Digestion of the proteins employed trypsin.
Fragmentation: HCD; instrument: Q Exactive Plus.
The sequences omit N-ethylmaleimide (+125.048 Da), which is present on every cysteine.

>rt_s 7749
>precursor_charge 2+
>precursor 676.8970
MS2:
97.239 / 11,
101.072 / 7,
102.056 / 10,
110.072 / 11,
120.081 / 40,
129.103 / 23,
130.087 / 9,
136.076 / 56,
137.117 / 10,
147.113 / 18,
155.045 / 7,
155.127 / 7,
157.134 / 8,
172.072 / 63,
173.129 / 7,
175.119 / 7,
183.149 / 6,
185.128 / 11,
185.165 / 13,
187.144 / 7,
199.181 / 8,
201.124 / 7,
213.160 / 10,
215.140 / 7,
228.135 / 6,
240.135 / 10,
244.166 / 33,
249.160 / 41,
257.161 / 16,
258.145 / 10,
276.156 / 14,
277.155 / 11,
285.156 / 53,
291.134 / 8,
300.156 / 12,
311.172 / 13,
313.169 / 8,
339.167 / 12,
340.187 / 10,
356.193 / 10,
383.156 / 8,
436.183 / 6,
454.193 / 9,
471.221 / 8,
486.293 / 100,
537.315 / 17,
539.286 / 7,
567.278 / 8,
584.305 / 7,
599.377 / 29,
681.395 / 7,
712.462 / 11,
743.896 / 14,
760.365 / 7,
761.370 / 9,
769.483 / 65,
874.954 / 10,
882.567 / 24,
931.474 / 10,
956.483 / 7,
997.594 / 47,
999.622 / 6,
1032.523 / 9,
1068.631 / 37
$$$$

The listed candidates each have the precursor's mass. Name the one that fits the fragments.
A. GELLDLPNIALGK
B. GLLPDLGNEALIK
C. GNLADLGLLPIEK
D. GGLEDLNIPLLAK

GNLADLGLLPIEK, option C. Looking at matched b and y ions, we get 2 for A, 1 for B, 14 for C and 2 for D.

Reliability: secure
Assignments:
- 486.293: y4
- 769.483: y7
- 172.072: b2
- 285.156: b3
- 997.594: y9
- 1068.631: y10
- 599.377: y5
- 882.567: y8
- 129.103: y1-18
- 147.113: y1
- 257.161: a3
- 276.156: y2
- 339.167: b4-17
- 300.156: internal-LAD
- 185.128: internal-LA
- 712.462: y6
- 356.193: b4
- 340.187: internal-PIE
- 102.056: imm E
- 258.145: y2-18
- 130.087: y1-17
- 454.193: b5-17
- 567.278: b6-17
- 471.221: b5
- 157.134: internal-LA-28
- 584.305: b6
- 155.045: b2-17
- 228.135: internal-NL